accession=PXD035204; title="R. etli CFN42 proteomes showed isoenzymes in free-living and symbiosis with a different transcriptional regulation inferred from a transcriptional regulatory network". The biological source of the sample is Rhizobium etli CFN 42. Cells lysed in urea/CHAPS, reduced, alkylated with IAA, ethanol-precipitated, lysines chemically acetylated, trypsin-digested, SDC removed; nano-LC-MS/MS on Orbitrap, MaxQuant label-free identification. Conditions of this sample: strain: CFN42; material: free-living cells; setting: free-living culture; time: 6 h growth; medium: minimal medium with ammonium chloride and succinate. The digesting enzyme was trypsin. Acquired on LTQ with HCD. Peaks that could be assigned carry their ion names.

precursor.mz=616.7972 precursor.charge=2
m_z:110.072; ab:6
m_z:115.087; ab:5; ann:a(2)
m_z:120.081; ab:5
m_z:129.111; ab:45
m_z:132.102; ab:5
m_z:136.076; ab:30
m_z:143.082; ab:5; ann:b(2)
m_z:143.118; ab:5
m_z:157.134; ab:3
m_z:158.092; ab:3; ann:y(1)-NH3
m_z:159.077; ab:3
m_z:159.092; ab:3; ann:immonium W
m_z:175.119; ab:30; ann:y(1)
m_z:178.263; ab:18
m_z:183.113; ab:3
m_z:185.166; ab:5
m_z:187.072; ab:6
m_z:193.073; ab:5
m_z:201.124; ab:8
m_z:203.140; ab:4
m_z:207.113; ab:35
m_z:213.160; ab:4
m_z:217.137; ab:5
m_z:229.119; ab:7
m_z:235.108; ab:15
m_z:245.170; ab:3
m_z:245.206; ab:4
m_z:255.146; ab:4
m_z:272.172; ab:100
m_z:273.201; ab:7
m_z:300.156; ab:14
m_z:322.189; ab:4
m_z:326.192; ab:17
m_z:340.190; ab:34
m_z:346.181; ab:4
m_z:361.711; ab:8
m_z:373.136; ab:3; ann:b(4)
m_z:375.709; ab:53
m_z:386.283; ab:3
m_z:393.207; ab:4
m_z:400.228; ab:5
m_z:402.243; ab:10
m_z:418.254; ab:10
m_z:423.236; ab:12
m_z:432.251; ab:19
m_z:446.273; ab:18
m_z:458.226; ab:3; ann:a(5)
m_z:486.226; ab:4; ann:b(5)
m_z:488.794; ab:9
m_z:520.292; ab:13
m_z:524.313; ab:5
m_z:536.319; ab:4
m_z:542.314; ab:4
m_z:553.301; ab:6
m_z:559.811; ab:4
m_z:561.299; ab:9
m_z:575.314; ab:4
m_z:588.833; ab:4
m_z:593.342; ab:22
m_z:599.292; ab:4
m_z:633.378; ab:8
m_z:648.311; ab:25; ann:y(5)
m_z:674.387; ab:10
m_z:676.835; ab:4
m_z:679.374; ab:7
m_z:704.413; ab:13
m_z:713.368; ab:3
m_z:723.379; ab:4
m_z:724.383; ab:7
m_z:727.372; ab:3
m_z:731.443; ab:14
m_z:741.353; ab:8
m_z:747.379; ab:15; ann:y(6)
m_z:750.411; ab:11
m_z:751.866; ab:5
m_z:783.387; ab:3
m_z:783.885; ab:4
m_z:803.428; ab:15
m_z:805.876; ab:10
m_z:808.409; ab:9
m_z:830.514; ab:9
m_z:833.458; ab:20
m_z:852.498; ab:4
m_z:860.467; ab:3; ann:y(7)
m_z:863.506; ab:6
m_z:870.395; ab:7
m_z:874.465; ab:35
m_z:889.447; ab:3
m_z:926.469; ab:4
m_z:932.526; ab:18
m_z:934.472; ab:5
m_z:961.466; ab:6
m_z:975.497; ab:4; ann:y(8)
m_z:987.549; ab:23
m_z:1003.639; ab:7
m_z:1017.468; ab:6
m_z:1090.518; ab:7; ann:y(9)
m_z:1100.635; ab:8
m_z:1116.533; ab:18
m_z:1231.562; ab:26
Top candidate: AADDLVGWTER - moderate, 75%
Neutral mass: 1231.580 Da